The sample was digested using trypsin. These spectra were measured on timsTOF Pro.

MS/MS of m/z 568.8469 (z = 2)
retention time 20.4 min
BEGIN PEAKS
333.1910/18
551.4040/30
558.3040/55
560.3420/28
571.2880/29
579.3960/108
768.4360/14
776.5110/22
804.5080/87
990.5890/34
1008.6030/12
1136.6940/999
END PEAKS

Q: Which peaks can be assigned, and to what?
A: p (1136.6940), b5 (579.3960), b7 (804.5080), y4 (558.3040), b8 (990.5890), a5 (551.4040), p-NH3(2+) (560.3420), a7 (776.5110), y2 (333.1910), y6 (768.4360)

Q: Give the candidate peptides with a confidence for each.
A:
#1 RVIPLPQWK, probability 0.99

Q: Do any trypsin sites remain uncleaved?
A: missed=1; after R1.

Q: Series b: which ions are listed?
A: b5, b7 and b8.